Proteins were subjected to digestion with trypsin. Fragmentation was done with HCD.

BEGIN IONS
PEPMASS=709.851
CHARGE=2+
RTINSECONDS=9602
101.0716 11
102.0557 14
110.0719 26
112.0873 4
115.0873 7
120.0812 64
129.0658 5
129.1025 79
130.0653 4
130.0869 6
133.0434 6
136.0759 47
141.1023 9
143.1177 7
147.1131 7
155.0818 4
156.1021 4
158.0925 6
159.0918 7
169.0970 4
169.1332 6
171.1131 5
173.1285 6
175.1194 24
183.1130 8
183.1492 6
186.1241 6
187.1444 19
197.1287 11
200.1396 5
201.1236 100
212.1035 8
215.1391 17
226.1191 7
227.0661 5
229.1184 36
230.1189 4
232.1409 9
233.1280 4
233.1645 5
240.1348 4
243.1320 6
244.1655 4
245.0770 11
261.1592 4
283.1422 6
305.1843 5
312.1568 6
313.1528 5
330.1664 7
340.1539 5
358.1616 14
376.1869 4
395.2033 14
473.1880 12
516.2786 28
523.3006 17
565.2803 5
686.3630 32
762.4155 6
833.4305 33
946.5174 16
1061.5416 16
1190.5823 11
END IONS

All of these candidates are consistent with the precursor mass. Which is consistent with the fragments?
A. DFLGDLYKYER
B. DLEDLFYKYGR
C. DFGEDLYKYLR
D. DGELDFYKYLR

Candidate B: DLEDLFYKYGR. Count the b and y ions that match: 2 for A, 12 for B, 1 for C and 1 for D.

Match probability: 99%
Peak labels: imm. E (102.0557), imm. R-NH3 (112.0873), imm. F (120.0812), imm. Y (136.0759), y1-NH3 (158.0925), y1 (175.1194), a2 (201.1236), int(LE-CO) (215.1391), int(ED-H2O) (227.0661), b2 (229.1184), y2 (232.1409), int(LF-CO) (233.1645), int(LE) (243.1320), int(ED) (245.0770), int(LF) (261.1592), a3 (330.1664), b3-H2O (340.1539), b3 (358.1616), int(DLF) (376.1869), y3 (395.2033), b4 (473.1880), y4 (523.3006), y5 (686.3630), y6 (833.4305), y7 (946.5174), y8 (1061.5416), y9 (1190.5823)